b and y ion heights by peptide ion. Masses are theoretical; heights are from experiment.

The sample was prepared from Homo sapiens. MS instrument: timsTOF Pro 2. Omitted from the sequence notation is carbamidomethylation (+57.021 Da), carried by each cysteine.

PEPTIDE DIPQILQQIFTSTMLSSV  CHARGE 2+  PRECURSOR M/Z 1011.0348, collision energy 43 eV
205.118/99 <y2+>
536.275/98 <y5+>
567.314/92 <b5+>
637.323/44 <y6+>
680.398/75 <b6+>
808.456/100 <b7+>
825.402/83 <y8+>
936.515/64 <b8+>
972.471/68 <y9+>
1049.599/81 <b9+>
1196.667/31 <b10+>
1213.613/52 <y11+>
1297.715/52 <b11+>
1384.747/18 <b12+>

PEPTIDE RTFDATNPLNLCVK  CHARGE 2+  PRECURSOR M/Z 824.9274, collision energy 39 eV
406.212/100 <y3+>
519.296/98 <y4+>
520.251/57 <b4+>
591.289/58 <b5+>
633.339/40 <y5+>
692.336/84 <b6+>
806.379/95 <b7+>
843.476/70 <y7+>
1129.603/95 <y10+>
1130.559/48 <b10+>
1243.643/94 <b11+>
1502.742/72 <b13+>

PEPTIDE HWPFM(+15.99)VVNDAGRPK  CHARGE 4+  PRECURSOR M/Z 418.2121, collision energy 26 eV
264.666/63 <y5++>
379.201/74 <y7++>
421.198/19 <b3+>
457.288/100 <y4+>
528.325/55 <y5+>
568.267/33 <b4+>
643.352/24 <y6+>
715.302/32 <b5+>
757.395/67 <y7+>
814.370/38 <b6+>
856.464/31 <y8+>

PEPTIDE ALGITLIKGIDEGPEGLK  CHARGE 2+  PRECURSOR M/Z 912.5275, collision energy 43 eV
456.282/38 <b5+>
543.314/56 <y5+>
569.366/100 <b6+>
600.335/51 <y6+>
682.450/58 <b7+>
810.545/22 <b8+>
957.489/29 <y9+>
980.650/35 <b10+>
1014.510/51 <y10+>
1095.677/34 <b11+>
1142.605/27 <y11+>
1224.720/27 <b12+>
1255.689/18 <y12+>
1378.794/6 <b14+>
1469.821/19 <y14+>

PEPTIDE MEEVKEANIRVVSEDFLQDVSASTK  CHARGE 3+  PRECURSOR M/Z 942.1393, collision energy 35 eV
390.133/57 <b3+>
489.201/84 <b4+>
493.262/95 <y5+>
807.911/86 <b14++>
865.425/57 <b15++>
948.500/52 <y9+>
995.501/34 <b17++>
1095.568/19 <y10+>
1117.044/100 <b19++>
1168.608/60 <y21++>
1218.142/89 <y22++>

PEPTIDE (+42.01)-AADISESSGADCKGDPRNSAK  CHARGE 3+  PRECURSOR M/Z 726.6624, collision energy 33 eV
300.119/57 <b3+>
336.693/20 <y6++>
413.203/50 <b4+>
422.717/22 <y8++>
486.765/22 <y9++>
500.235/38 <b5+>
566.780/35 <y10++>
575.326/12 <y5+>
624.294/21 <y11++>
629.278/8 <b6+>
659.812/19 <y12++>
667.780/14 <b13++>
672.379/11 <y6+>
688.323/38 <y13++>
716.310/7 <b7+>
731.839/14 <y14++>
775.355/74 <y15++>
839.876/34 <y16++>
844.427/4 <y8+>
860.363/8 <b9+>
883.392/100 <y17++>
939.934/57 <y18++>
997.448/38 <y19++>
1032.966/24 <y20++>
1132.553/11 <y10+>
1318.617/9 <y12+>
1375.638/8 <y13+>
1506.601/13 <b15+>
1549.702/5 <y15+>